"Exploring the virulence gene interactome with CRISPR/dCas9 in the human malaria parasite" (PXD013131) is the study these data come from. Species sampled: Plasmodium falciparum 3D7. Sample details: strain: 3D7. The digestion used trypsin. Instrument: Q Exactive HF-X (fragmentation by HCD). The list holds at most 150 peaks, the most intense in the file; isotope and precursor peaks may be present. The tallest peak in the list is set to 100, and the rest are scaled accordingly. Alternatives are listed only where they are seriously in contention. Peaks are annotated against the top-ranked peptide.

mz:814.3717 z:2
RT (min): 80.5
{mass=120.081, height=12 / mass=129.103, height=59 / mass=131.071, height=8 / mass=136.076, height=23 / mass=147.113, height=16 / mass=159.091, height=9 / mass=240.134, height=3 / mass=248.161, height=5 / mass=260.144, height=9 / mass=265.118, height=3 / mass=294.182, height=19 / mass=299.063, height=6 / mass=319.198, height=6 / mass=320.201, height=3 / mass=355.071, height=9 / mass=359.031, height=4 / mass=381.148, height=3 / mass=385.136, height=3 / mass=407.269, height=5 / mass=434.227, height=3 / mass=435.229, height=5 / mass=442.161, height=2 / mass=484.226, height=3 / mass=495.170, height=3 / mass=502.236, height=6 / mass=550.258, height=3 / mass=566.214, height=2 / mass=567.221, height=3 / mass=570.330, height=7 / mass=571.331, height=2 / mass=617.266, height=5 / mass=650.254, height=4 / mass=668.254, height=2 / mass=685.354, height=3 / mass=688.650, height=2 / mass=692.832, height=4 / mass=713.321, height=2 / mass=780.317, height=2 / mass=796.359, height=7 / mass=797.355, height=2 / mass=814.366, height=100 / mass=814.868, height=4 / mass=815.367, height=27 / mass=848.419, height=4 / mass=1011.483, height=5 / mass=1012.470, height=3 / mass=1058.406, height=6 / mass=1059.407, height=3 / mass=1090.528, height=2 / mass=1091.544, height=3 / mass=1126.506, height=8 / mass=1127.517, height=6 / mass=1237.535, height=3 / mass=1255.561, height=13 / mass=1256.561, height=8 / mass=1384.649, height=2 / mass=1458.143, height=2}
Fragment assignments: 147.113 -> y1 +K, 294.182 -> y2 +F, 407.269 -> y3 +L, 570.330 -> y4 +Y, 685.354 -> y5 +D, 848.419 -> y6 +Y, 1011.483 -> y7 +Y, 1126.506 -> y8 +D, 1255.561 -> y9 +E, 502.236 -> b4, 617.266 -> b5 +D, 780.317 -> b6 +Y, 1058.406 -> b8 +YD, 129.103 -> y1-H2O, 1237.535 -> y9-H2O, 484.226 -> b4-H2O, 260.144 -> int MK, 442.161 -> int DYY, 120.081 -> Imm-F, 136.076 -> Imm-Y, 571.331 -> y4 isotope, 1059.407 -> b8 isotope, 1127.517 -> y8 isotope, 1256.561 -> y9 isotope
Call: [+42.0106]-AMKEDYYDYLFK (high, 99%)
Calculated mass: 1626.7276 Da | Error: +0.8 ppm | Explained intensity: 48% | Bond coverage: 9 of 11 | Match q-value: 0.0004 | Protein: Ras-related protein Rab-11A (PF3D7_1320600, Q76NM4) | Species: Plasmodium falciparum | Measured neutral mass: 1626.729 Da